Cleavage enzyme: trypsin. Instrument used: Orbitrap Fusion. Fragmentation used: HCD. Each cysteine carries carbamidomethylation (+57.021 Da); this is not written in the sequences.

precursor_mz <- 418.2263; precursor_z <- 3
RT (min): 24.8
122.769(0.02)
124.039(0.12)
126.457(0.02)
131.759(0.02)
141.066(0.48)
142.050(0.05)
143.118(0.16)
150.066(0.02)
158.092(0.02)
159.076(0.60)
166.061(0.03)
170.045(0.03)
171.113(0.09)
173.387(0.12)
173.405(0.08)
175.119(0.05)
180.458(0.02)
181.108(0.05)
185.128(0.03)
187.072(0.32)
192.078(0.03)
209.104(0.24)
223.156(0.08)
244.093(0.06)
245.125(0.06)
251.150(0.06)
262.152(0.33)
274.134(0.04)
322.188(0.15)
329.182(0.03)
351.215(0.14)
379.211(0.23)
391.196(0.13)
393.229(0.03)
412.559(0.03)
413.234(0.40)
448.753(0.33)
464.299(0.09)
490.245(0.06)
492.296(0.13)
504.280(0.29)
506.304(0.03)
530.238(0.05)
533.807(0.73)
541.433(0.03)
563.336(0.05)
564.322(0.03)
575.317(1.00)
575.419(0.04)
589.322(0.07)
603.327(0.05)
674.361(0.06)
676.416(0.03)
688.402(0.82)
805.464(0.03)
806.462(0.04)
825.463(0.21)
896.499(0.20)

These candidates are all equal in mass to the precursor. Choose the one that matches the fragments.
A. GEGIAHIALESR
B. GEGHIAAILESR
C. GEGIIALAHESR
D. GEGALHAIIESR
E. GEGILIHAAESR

A
Count the b and y ions that match: 13 for A, 8 for B, 8 for C, 10 for D and 8 for E.

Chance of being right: 0.99
Peaks accounted for:
575.317: y5+
688.402: y6+
533.807: y10++
159.076: a2+
413.234: y7++
448.753: y8++
262.152: y2+
187.072: b2+
504.280: y4+
209.104: int AH
379.211: int GIAH
825.463: y7+
896.499: y8+
143.118: int GI-CO
322.188: int IAH
391.196: y3+
171.113: int GI
223.156: int HI-CO
589.322: y11-H2O++
244.093: b3+
245.125: y2-NH3+
251.150: int HI
175.119: y1+
181.108: int AH-CO
274.134: b6-H2O++
393.229: int AHIA
185.128: int IA
158.092: y1-NH3+